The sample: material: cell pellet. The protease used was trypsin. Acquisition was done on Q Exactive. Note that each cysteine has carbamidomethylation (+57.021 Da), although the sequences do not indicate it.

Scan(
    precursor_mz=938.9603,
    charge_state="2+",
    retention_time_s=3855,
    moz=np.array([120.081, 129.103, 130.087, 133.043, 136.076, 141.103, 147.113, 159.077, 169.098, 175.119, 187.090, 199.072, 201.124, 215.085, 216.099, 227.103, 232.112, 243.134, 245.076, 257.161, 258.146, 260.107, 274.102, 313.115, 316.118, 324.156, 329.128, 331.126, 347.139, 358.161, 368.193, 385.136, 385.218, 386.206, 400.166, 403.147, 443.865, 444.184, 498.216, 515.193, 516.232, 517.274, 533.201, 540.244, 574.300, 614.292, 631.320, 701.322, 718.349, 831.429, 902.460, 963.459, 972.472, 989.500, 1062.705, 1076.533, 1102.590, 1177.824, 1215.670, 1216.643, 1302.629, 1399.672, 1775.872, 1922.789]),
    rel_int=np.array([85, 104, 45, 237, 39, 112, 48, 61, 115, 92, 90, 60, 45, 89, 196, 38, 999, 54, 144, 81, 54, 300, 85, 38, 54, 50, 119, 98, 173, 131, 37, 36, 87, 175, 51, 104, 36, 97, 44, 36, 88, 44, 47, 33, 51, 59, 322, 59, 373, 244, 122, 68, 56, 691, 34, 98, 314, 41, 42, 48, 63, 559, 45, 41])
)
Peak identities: 129.103 = y1-H2O+ | 130.087 = y1-NH3+ | 133.043 = a1+ | 147.113 = y1+ | 159.077 = int(SA) | 201.124 = int(IS) | 232.112 = a2+ | 243.134 = int(EL) | 245.076 = int(DE) | 257.161 = y2-H2O+ | 258.146 = y2-NH3+ | 260.107 = b2+ | 274.102 = int(SAD) | 329.128 = b3-H2O+ | 347.139 = b3+ | 358.161 = int(DEL) | 385.218 = y3-H2O+ | 386.206 = y3-NH3+ | 400.166 = b4-H2O+ | 403.147 = int(SADE) | 515.193 = b5-H2O+ | 517.274 = y4+ | 533.201 = b5+ | 574.300 = y5+ | 614.292 = y6-NH3+ | 631.320 = y6+ | 701.322 = y7-NH3+ | 718.349 = y7+ | 831.429 = y8+ | 902.460 = y9+ | 972.472 = y10-NH3+ | 989.500 = y10+ | 1102.590 = y11+ | 1215.670 = y12+
Best hit: CVSADELISALSGGNQQK 99%
Intensity explained: 69%
Bonds covered: 13 of 17
Precursor neutral mass: 1875.906 Da